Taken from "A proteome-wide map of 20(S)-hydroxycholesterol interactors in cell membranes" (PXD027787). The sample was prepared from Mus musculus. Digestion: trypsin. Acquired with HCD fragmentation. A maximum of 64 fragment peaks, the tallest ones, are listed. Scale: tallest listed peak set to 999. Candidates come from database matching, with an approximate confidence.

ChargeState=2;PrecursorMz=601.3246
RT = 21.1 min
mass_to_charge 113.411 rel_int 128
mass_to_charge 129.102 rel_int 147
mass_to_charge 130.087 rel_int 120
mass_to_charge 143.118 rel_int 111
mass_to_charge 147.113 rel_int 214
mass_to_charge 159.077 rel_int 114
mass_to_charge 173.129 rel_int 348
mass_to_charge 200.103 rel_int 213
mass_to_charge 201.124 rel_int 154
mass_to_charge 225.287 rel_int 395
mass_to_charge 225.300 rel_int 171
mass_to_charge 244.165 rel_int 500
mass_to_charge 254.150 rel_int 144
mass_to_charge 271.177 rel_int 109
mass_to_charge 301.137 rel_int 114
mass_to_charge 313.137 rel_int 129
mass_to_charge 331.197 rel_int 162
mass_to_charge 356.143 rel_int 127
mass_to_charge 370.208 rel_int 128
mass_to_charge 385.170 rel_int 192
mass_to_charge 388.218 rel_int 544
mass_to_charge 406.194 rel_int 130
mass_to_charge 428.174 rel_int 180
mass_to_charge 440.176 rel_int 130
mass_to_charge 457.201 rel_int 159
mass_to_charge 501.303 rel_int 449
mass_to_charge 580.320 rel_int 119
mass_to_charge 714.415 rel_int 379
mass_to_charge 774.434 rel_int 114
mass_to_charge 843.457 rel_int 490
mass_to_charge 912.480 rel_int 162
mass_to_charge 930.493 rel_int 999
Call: ASLSENVLGSPK (near certain, 99%)
PTMs: none
Chemical formula: C51H88N14O19
Calculated monoisotopic mass: 1200.6350 Da
Error: -0.3 ppm
Bond coverage: 9 of 11
Protein: CMP-sialic acid transporter (Slc35a1, Q61420)
Species: Mus musculus
Residues whose order the peaks leave open: A1-S2, N6-V7
Explained peaks: 147.113 -> y1 +K, 244.165 -> y2 +P, 331.197 -> y3 +S, 388.218 -> y4 +G, 501.303 -> y5 +L, 714.415 -> y7 +NV, 843.457 -> y8 +E, 930.493 -> y9 +S, 159.077 -> b2 +AS, 129.102 -> y1-H2O, 130.087 -> y1-NH3, 370.208 -> y4-H2O, 912.480 -> y9-H2O, 254.150 -> b3-H2O, 173.129 -> internal SL-CO, 201.124 -> internal SL